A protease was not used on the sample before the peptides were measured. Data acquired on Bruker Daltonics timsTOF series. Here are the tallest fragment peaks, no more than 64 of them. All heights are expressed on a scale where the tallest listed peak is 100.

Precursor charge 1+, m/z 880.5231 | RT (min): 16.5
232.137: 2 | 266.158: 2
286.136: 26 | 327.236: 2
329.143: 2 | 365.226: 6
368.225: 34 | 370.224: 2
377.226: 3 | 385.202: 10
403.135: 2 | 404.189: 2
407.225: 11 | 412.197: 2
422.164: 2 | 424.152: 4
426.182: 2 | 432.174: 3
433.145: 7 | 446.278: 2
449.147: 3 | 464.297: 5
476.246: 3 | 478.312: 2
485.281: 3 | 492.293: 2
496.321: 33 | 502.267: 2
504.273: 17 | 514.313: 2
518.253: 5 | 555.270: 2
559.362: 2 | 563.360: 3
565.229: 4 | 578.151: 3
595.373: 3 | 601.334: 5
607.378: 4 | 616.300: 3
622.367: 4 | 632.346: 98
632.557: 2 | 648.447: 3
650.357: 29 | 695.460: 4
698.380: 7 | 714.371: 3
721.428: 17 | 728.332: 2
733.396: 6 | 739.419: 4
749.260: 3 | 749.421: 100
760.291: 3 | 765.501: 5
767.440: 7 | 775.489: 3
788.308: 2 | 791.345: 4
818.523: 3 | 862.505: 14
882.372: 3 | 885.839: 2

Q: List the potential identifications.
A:
  DAVVKHVL (prob. 99%)

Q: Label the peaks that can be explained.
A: y_3+ 368.225, y_4+ 496.321, y_5+ 595.373, y_7+ 765.501, b_3+ 286.136, b_4+ 385.202, b_6+ 650.357, b_7+ 749.421, y_4-H2O+ 478.312, b_6-H2O+ 632.346, a_6+ 622.367, a_7+ 721.428, p-H2O+ 862.505, int KH 266.158, int VVK 327.236, int VKH 365.226, int VVKH 464.297

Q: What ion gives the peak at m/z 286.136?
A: The ion b_3+ gives the peak at m/z 286.136; it corresponds to the first 3 residues (DAV), charge 1+.

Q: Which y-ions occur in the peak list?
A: y3, y4, y5 and y7.

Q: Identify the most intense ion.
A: The annotation at m/z 749.421 is b_7+, which stands for the first 7 residues (DAVVKHV), charge 1+.

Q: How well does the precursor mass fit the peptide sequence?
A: The mass error is -2.2 ppm, as the calculated m/z is 880.5251.